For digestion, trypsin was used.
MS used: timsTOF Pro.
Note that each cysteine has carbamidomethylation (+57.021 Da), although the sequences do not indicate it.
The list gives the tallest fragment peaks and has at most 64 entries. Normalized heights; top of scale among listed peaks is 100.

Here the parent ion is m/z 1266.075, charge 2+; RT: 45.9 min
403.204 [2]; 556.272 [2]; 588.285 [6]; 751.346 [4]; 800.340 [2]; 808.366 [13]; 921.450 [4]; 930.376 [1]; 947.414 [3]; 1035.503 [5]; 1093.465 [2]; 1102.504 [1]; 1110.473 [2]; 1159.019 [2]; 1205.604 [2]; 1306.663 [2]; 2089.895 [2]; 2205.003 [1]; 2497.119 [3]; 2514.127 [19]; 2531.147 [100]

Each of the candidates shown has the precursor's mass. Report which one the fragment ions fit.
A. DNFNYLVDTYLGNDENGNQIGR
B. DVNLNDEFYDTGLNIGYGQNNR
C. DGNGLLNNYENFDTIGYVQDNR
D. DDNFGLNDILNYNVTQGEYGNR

Select B (DVNLNDEFYDTGLNIGYGQNNR).

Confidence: very high
Identified fragments:
- 403.20: y3
- 556.27: b5
- 588.29: y5
- 751.35: y6
- 800.34: b7
- 808.37: y7
- 921.45: y8
- 930.38: b8-NH3
- 947.41: b8
- 1035.50: y9
- 1093.47: b9-NH3
- 1110.47: b9
- 1159.02: y20++
- 1205.60: y11
- 1306.66: y12
- 2089.90: y18
- 2531.15: parent